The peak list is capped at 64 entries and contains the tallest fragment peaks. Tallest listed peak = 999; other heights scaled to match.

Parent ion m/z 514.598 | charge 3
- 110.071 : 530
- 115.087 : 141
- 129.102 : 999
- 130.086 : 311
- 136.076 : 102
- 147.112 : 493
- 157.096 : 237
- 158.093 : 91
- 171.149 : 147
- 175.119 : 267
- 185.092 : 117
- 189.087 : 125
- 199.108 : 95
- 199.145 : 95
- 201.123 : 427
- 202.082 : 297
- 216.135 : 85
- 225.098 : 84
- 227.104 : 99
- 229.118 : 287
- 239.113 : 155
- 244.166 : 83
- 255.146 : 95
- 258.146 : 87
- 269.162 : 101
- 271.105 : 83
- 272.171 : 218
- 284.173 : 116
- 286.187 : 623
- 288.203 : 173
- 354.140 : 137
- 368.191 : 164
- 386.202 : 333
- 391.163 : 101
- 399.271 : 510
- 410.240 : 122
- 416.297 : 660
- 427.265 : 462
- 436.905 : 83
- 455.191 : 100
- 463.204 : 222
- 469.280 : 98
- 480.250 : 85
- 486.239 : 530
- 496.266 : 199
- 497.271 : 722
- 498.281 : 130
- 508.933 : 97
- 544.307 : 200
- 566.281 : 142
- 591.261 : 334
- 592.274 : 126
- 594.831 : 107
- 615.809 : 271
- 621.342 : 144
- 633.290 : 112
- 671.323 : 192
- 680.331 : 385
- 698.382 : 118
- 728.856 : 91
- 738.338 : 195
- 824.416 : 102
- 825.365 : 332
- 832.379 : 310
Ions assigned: y1-H2O 129.102, imm H 110.071, y1 147.112, y1-NH3 130.086, y9 2+ 544.307, y5 621.342, b3 354.140, a2 189.087, y2 284.173, y10 2+ 594.831, b4 455.191, precursor-NH3 3+ 508.933
Peptide: SEHTPQQLHSLHK
P(correct): 90%
Alternative assignments: none found
Modified residues: none; Chemical formula: C66H104N22O21; Monoisotopic mass: 1540.7746 Da; Bonds covered: 5 of 12; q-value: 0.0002; Neutral mass: 1540.772 Da

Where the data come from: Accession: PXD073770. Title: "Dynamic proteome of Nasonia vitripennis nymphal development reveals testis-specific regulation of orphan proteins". Organism: Nasonia vitripennis. The protease here was trypsin. The measurements were made on Q Exactive HF.